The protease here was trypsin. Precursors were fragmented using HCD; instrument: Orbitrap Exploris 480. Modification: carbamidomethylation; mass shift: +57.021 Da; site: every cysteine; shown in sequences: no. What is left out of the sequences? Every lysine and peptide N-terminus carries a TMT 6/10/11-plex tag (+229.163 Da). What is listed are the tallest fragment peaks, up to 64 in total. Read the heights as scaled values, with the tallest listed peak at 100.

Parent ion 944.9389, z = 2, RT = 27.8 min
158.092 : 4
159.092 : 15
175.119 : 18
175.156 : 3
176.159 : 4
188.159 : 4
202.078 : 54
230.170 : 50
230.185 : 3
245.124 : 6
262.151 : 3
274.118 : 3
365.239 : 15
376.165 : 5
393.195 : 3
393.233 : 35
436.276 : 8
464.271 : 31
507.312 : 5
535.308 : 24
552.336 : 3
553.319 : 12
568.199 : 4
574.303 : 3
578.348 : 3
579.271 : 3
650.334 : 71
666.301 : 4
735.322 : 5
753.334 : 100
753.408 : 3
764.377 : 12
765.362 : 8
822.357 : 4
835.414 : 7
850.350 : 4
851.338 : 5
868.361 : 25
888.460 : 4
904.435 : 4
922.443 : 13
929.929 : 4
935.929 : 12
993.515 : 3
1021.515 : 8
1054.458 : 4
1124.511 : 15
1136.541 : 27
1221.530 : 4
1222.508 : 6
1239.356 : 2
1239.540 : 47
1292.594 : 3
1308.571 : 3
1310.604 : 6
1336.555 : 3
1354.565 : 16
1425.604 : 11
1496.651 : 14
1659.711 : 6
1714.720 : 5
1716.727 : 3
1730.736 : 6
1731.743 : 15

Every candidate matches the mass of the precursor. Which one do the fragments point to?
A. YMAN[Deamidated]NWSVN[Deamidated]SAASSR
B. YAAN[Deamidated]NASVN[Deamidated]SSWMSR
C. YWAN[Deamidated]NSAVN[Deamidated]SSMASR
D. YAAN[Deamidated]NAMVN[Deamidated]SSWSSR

Selected: B, YAAN[Deamidated]NASVN[Deamidated]SSWMSR.

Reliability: 99%
Matched peaks:
y1: 175.119
y2: 262.151
y3: 393.195
y4: 579.271
y5: 666.301
y6: 753.334
y7: 868.361
y9: 1054.458
y11: 1239.540
y12: 1354.565
y13: 1425.604
y14: 1496.651
b1: 393.233
b2: 464.271
b3: 535.308
b4: 650.334
b5: 764.377
b6: 835.414
b7: 922.443
b8: 1021.515
b9: 1136.541
b11: 1310.604
y1-NH3: 158.092
y2-NH3: 245.124
y3-NH3: 376.165
y6-H2O: 735.322
y7-H2O: 850.350
y7-NH3: 851.338
y11-H2O: 1221.530
y11-NH3: 1222.508
y12-H2O: 1336.555
b7-H2O: 904.435
b11-H2O: 1292.594
a1: 365.239
a2: 436.276
a3: 507.312
a8: 993.515
prec-H2O 2+: 935.929
internal SW: 274.118
imm. W: 159.092
intact tag: 230.170